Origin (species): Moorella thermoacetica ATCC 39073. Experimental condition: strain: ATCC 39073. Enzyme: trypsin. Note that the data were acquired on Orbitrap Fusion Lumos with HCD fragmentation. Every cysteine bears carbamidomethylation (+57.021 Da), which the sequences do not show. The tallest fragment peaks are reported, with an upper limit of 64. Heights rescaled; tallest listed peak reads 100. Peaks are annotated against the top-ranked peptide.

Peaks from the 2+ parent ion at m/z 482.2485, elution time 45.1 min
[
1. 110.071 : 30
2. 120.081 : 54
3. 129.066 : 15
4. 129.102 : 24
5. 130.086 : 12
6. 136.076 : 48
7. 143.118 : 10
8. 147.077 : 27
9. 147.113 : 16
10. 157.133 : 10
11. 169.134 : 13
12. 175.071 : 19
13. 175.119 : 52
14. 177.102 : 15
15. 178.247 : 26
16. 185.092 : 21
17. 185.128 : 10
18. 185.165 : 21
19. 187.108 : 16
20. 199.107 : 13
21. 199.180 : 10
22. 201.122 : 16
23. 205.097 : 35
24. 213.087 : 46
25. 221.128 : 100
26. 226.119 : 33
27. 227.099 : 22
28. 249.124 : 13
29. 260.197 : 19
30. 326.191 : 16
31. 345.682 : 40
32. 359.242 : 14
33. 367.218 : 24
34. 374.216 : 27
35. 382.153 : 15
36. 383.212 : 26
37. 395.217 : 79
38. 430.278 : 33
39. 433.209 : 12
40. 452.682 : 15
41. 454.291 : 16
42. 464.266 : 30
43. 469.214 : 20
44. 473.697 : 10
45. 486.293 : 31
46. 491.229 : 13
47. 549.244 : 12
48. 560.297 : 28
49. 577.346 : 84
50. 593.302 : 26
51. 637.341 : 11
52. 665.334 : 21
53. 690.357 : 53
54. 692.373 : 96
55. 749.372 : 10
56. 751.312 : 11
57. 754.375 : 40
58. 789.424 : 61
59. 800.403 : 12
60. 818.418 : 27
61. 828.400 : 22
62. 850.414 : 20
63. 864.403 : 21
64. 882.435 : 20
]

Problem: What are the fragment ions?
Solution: 175.119 (y(1) +R); 359.242 (y(3) +AL); 430.278 (y(4) +A); 577.346 (y(5) +F); 692.373 (y(6) +D); 789.424 (y(7) +P); 395.217 (y(7)++); 175.071 (b(2) +SS); 147.077 (a(2)); 120.081 (imm. F)

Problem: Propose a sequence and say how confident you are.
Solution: SSPDFAALR [confident]
Looks chimeric with: TFSDIQGHWAQR (3+), giving 249.124 (b(2)); 374.216 (y(3)); 560.297 (y(4)); 754.375 (y(6)); 882.435 (y(7))